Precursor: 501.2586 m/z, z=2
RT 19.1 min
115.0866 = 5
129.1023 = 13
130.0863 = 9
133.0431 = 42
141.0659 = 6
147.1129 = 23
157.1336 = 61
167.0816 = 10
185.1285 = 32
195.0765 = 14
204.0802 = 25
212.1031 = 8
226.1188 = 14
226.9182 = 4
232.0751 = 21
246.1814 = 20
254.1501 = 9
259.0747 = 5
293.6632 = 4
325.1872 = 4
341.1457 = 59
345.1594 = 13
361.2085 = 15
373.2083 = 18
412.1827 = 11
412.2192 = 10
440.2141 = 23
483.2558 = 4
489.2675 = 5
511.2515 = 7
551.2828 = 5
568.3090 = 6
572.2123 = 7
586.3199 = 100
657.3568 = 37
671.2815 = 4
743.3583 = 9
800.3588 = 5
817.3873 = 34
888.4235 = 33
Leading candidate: IAC[Carbamidomethyl]APQDVK (prob. 0.99)
Modified residues: carbamidomethylation on C3
Neutral mass: 1000.503 Da
Order not fixed by the main ion series: none
Peak annotations: 586.3199 is y5+; 157.1336 is a2+; 341.1457 is int(PQD); 133.0431 is C(cam) immonium; 657.3568 is y6+; 817.3873 is y7+; 888.4235 is y8+; 185.1285 is b2+; 204.0802 is int(AC[Carbamidomethyl]-CO); 440.2141 is int(PQDV); 147.1129 is y1+; 232.0751 is int(AC[Carbamidomethyl]); 246.1814 is y2+; 361.2085 is y3+; 226.1188 is int(PQ); 345.1594 is b3+; 129.1023 is y1-H2O+; 412.1827 is int(APQD); 130.0863 is y1-NH3+; 568.3090 is y5-H2O+; 489.2675 is y4+; 800.3588 is y7-NH3+; 293.6632 is y5++

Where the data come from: Proteolysis: trypsin. Instrument and fragmentation method: Orbitrap Exploris 480, HCD.